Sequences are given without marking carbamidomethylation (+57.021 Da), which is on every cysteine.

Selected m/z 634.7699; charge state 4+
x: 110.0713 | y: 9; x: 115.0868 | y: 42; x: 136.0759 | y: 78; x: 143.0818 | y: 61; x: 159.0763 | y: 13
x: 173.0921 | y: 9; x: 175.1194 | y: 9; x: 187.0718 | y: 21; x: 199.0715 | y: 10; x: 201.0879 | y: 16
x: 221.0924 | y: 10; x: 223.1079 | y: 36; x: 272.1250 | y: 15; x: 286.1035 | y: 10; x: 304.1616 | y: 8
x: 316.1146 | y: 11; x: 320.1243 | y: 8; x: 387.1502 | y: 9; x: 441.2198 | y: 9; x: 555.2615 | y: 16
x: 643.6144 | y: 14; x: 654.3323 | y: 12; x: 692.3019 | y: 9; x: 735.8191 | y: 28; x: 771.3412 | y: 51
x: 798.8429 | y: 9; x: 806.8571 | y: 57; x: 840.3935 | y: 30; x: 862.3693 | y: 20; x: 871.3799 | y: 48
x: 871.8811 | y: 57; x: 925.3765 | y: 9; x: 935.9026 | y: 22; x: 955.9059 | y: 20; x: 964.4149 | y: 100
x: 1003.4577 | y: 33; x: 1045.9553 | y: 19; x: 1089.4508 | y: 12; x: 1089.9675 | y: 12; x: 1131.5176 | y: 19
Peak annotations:
175.1194,y1 +R
304.1616,y2 +E
441.2198,y3 +H
555.2615,y4 +N
654.3323,y5 +V
840.3935,y7 +GE
1003.4577,y8 +Y
1131.5176,y9 +Q
692.3019,y11^2 +DH
735.8191,y12^2 +S
771.3412,y13^2 +A
806.8571,y14^2 +A
871.3799,y15^2 +E
935.9026,y16^2 +E
964.4149,y17^2 +G
1045.9553,y18^2 +Y
1089.4508,y19^2 +S
143.0818,b2 +AA
272.1250,b3 +E
862.3693,y15-H2O^2
955.9059,y17-NH3^2
115.0868,a2
159.0763,internal-AS
173.0921,internal-AE-CO
187.0718,internal-GE
201.0879,internal-AE
221.0924,internal-YG
316.1146,internal-GEE
387.1502,internal-GEEA
110.0713,immonium H
136.0759,immonium Y
871.8811,y15^2 iso1
Potential peptides: {"AAESSYGEEAASDHQYGEVNHER": "firm, 99%"}
Modified residues: none
Explained intensity: 89%
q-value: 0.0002

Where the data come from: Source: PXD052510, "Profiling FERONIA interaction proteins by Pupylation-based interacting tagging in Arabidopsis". Sample species: Arabidopsis thaliana. Sample details: strain: Col-0; extract: anti-FLAG immunoprecipitation of pupylated proteins. The enzyme used for digestion was trypsin. Mass spectrometer: Orbitrap Fusion Lumos. Fragmentation method: HCD.